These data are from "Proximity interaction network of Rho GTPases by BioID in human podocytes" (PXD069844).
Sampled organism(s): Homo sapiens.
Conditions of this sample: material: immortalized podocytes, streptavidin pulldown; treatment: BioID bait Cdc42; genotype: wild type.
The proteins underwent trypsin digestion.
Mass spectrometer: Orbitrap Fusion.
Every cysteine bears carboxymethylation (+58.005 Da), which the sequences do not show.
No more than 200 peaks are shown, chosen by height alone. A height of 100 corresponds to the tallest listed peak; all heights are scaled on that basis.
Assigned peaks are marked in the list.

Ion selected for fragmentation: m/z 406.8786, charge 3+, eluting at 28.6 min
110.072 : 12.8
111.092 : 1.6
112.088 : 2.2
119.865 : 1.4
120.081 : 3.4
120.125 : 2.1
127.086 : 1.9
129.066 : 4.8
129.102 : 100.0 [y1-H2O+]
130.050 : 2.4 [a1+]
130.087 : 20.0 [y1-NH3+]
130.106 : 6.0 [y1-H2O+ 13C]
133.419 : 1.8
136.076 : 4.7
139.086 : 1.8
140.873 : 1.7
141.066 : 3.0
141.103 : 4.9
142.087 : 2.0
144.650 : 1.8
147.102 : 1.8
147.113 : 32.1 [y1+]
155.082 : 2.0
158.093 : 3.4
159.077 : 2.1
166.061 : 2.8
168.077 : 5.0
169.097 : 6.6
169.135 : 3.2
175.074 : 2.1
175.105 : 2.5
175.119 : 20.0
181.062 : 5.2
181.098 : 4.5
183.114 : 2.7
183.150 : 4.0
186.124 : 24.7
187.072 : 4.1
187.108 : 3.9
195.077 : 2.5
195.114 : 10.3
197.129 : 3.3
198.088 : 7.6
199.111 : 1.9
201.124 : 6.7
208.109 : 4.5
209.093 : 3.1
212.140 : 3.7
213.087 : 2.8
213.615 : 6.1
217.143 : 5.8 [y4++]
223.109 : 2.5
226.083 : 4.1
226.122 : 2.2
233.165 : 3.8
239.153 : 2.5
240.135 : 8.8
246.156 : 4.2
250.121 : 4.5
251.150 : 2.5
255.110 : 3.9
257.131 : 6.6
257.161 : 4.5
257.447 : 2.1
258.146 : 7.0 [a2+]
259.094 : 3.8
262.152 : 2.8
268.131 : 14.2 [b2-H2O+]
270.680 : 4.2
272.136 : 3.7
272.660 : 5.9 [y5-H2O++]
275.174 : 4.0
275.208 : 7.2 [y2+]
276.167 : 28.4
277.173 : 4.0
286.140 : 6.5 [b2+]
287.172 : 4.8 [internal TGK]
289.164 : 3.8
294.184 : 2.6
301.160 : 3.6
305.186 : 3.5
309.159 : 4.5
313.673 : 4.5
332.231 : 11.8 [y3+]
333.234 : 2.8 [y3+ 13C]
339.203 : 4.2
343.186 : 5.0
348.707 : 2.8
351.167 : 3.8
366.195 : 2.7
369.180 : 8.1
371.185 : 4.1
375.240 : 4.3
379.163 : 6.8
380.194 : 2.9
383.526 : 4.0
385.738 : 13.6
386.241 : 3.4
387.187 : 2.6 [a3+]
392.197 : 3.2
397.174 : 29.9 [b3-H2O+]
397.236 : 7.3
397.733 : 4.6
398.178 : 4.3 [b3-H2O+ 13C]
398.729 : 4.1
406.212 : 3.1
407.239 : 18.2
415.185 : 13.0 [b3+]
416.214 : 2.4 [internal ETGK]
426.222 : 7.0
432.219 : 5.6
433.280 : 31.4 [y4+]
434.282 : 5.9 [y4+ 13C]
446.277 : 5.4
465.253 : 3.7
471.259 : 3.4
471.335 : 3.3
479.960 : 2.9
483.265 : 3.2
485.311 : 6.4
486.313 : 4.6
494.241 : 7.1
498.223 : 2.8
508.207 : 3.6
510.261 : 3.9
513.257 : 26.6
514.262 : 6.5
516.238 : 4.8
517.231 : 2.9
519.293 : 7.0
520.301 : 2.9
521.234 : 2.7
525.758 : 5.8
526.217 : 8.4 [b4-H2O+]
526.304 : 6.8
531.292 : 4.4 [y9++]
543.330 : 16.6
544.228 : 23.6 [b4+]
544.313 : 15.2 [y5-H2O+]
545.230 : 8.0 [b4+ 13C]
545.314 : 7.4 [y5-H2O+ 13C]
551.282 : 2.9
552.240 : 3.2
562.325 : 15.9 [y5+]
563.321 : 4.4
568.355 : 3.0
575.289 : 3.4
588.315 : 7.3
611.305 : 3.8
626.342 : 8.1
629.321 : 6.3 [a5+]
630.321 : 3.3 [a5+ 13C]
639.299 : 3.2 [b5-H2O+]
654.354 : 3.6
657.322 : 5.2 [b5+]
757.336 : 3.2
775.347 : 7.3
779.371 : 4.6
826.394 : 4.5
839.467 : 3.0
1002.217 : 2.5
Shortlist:
#1 [Formyl]-EKEELETGKK	fairly high
PTMs: formylation on the N-terminus; Molecular formula: C51H87N13O21; Explained intensity: 39%; Order taken from the database: none